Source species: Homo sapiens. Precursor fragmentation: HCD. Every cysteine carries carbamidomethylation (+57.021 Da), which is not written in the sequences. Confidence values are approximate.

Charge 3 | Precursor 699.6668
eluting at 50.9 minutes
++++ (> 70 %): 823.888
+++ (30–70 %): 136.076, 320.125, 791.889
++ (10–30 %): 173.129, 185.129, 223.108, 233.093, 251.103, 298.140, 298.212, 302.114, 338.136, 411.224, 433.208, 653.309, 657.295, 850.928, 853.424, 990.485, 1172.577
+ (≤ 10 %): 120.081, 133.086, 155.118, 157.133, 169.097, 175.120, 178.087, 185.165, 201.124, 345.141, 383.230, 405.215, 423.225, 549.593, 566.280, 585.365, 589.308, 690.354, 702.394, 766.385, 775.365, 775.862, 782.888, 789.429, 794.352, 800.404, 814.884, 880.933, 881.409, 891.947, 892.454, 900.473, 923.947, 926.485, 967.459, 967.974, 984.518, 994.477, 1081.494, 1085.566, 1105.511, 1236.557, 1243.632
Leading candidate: YSSIPAEIMDHSISPFM(ox)R
Confidence: 99%
Close rivals: none in contention
PTMs: oxidation on M17 | Formula: C92H141N23O29S2 | Monoisotopic mass: 2095.9707 Da | Mass error: +3.8 ppm | Share of listed intensity explained: 69% | Backbone bonds with an ion: 13 of 17 | Order not fixed by the main ion series: A6-I8, S12-I13, F16-M17
Fragment matches:
823.888 y(14)++
320.125 b(3)-H2O
791.889 y(14)-CH4SO++
136.076 Imm-Y
223.108 a(2)
251.103 b(2)
298.140 int(PAE)
653.309 y(5)
233.093 b(2)-H2O
990.485 y(8)
338.136 b(3)
411.224 int(IPAE)
173.129 int(SI-CO)
853.424 y(7)
433.208 b(4)-H2O
657.295 b(12)-H2O++
923.947 y(16)++
566.280 y(4)
926.485 y(8)-CH4SO
789.429 y(7)-CH4SO
814.884 b(15)++
967.459 y(17)++
169.097 int(PA)
589.308 y(5)-CH4SO
1105.511 y(9)
1236.557 y(10)
892.454 y(16)-CH4SO++ isotope
775.862 y(13)++ isotope
775.365 y(13)++
120.081 Imm-F
175.120 y(1)
201.124 int(SI)
891.947 y(16)-CH4SO++
702.394 y(6)-CH4SO